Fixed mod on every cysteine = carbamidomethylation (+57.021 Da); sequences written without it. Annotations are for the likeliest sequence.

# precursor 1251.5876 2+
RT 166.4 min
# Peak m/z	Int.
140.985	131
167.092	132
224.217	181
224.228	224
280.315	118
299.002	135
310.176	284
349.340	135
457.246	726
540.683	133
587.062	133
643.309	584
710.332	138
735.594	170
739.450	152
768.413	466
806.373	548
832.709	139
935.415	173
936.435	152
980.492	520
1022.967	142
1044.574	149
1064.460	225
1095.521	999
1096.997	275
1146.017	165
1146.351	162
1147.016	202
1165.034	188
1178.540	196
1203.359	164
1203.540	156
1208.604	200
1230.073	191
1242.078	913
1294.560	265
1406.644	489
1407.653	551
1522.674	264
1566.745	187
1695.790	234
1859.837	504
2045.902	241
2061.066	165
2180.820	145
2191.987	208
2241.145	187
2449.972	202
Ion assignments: 310.176: y2 +YK | 457.246: y3 +F | 643.309: y5 +GE | 806.373: y6 +Y | 935.415: y7 +E | 1064.460: y8 +E | 1406.644: y11 +ITQ | 1146.017: y18^2 | 768.413: b6 | 980.492: b8 +PD | 1095.521: b9 +D | 1208.604: b10 +I | 1566.745: b13 +TQE | 1695.790: b14 +E | 1022.967: b17^2 +YGE | 2191.987: b18 +F | 1242.078: parent-18^2 | 1407.653: y11 iso1
Leading candidate: PIWTRNPDDITQEEYGEFYK picked at isotope +1 - highly likely, 90%
Modifications: none | Molecular formula: C114H161N27O37 | Theoretical neutral mass: 2500.1547 Da | Matched intensity: 57% | Bond coverage: 11 of 19 | From protein: Heat shock protein HSP 90-beta (HSP90AB1, P08238) | Residues whose order the peaks leave open: P1-I2, W3-N6, P7-D8, T11-Q12, G16-E17, Y19-K20

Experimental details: The origin of the sample is Homo sapiens. Conditions of this sample: material: cells; strain: 143B.TK- and its rho0 derivative (mixed); method: SILAC labelling, Q Exactive; silac mix: rho0 cells versus parental 143B.TK- cells; fraction: pH 3. Digestion enzyme: trypsin. Fragmentation type: HCD.